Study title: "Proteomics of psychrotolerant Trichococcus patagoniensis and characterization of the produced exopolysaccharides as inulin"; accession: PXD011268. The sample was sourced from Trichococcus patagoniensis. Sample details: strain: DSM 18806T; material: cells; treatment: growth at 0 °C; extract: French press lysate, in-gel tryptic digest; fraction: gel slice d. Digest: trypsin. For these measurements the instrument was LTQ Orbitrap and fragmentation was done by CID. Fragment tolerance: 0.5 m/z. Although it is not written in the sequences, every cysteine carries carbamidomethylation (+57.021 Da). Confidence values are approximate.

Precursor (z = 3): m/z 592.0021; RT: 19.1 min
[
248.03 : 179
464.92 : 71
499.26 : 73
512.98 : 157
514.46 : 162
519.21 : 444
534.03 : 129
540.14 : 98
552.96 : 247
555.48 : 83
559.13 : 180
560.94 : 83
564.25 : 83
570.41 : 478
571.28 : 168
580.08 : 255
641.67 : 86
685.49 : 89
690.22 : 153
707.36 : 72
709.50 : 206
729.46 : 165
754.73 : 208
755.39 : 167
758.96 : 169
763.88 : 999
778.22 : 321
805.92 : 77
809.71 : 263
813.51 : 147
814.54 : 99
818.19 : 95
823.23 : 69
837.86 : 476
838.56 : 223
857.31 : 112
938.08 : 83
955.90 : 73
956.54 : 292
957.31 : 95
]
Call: VGTVTRDQVKEIAETK (99%)
Modified residues: none
Elemental formula: C75H132N22O27
Calculated mass: 1772.9632 Da
Precursor error: +12.0 ppm
Protein: Large ribosomal subunit protein uL11 (rplK, A0A2T5IJA7)
Location: 97-112
Explained peaks:
248.03 y2
540.14 y14+++
559.13 y15+++
690.22 y6
709.50 y12++
758.96 y13++
763.88 b14++
809.71 y14++
837.86 y15++
857.31 b8
956.54 b9